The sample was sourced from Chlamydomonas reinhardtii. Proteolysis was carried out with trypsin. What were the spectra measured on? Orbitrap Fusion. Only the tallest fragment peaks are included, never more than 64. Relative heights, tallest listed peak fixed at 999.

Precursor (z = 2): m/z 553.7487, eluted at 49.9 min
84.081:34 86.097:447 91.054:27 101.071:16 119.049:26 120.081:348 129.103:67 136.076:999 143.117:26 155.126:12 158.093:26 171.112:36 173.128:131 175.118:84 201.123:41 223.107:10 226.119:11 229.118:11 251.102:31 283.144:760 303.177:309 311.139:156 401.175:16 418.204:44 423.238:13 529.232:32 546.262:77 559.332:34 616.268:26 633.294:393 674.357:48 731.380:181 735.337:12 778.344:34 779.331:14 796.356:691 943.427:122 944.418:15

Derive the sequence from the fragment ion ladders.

In neutral form, the 2+ precursor at m/z 553.7487 has a mass of 1105.483 Da.

The y series goes from the C-terminus, and its starting value is water plus a proton (19.018):
y1 175.118: +156.100 = R
y ion 303.177: +128.059 = a gap (could be Q, or A + G, in either order)
y ion 418.204: +115.027 = D
y ion 546.262: +128.058 = Q
y ion 633.294: +87.032 = S
y ion 796.356: +163.062 = Y
y ion 943.427: +147.071 = F
Interval from the last y ion to the full peptide (MH+): 163.06 = Y

These steps get as far as YFYSQD(128.059 Da)R, leaving the gaps open.

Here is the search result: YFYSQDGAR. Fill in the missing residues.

128.059 = GA (calculated 128.059)
The peptide's calculated mass is 1105.483 Da.

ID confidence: very high
Annotation: immonium Q (101.071), immonium F (120.081), immonium Y (136.076), y1-17 (158.093), y1 (175.118), int. YS-28 (223.107), int. YS (251.102), a2 (283.144), y3 (303.177), b2 (311.139), y4-17 (401.175), y4 (418.204), y5-17 (529.232), y5 (546.262), y6-17 (616.268), y6 (633.294), y7-18 (778.344), y7-17 (779.331), y7 (796.356), y8 (943.427)